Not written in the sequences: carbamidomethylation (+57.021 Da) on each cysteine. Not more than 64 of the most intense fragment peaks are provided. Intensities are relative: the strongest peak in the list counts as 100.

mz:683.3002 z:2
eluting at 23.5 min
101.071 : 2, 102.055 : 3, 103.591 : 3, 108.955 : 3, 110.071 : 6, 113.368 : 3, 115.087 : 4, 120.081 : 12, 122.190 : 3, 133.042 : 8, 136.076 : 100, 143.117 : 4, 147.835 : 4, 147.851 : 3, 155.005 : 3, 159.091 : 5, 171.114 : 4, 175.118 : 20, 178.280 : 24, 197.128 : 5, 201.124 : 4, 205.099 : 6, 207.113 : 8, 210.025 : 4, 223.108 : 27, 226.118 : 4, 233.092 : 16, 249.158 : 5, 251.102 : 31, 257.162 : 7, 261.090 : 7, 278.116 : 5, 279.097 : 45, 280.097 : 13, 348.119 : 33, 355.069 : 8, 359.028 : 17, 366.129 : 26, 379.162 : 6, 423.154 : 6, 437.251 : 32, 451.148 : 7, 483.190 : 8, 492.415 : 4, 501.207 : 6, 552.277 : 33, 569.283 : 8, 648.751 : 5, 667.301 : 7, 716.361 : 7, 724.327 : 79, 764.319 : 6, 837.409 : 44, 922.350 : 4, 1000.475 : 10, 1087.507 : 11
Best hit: YDSYLGDDYVR (0.99)
Modified residues: none; Theoretical neutral mass: 1364.5885 Da; Precursor error: -1.9 ppm; Matched intensity: 65%; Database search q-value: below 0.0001; Protein match: Serotransferrin (TF, Q29443); Specificity: one end was not made by the enzyme; Order not shown by the fragments: Y1-D2, Y9-V10
What each peak is: 136.076 [imm Y], 143.117 [int. LG-28], 171.114 [int. LG], 175.118 [y1], 251.102 [a2], 257.162 [y2-17], 261.090 [b2-18], 279.097 [b2], 348.119 [b3-18], 366.129 [b3], 437.251 [y3], 451.148 [int. GDDY], 552.277 [y4], 667.301 [y5], 724.327 [y6], 837.409 [y7], 1000.475 [y8], 1087.507 [y9]

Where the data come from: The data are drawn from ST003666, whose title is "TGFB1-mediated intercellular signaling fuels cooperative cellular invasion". Species sampled: Homo sapiens. Recorded for this sample: material: conditioned medium; strain: leader subpopulation. Proteins were cut into peptides with trypsin. The instrument was Thermo Orbitrap Fusion Lumos Tribrid, and the fragmentation method was HCD.